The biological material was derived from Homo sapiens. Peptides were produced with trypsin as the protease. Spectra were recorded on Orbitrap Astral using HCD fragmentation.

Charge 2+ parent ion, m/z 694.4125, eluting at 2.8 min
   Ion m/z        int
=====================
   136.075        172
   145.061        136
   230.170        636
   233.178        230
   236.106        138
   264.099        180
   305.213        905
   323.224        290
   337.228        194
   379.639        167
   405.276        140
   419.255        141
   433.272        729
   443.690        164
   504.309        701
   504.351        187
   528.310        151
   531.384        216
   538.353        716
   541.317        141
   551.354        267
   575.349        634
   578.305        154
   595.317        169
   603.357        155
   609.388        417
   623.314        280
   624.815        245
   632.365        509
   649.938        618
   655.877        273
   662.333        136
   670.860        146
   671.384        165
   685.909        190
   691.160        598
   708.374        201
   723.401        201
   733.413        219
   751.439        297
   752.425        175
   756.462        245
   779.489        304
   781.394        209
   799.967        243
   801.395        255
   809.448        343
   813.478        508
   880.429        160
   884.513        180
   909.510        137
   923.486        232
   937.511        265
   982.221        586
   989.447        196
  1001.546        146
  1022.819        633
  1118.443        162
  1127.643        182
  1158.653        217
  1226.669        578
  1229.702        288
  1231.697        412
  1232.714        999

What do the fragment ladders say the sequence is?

The neutral mass calculated from the precursor m/z 694.4125 and charge 2+ is 1386.810 Da.

y series from the C-terminal end, starting value H2O + H+ (19.018):
y2 538.353: +519.335 = a gap (could be K(+304.21) + S, in either order)
y3 609.388: +71.035 = A
y4 756.462: +147.074 = F
y5 813.478: +57.016 = G
y6 884.513: +71.035 = A
Subtract the last y ion from the whole peptide (MH+): 503.30 = a gap (could be A + Q, after taking off the terminal +304.21, in either order)

In the b series, reading runs from the N-terminus and begins at a proton (1.007):
b1 433.272: +432.265 = Q with the terminal +304.21
b2 504.309: +71.037 = A
b3 575.349: +71.040 = A
b4 632.365: +57.016 = G
b ion 937.511: +305.146 = a gap, left open
(MH+ - H2O) less the final b ion: 432.30 = K(+304.21)

b 937.511 plus y 538.353 differs from the neutral mass plus two protons by 87.04 = S

Result: [TMTpro]-QAAGFASK[TMTpro], 1386.812 Da (calculated).

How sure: high
Ion assignments: [(305.213, "cleaved tag"), (405.276, "a1"), (433.272, "b1"), (504.309, "b2"), (538.353, "y2"), (575.349, "b3"), (609.388, "y3"), (632.365, "b4"), (756.462, "y4"), (813.478, "y5"), (884.513, "y6"), (909.510, "a7"), (937.511, "b7")]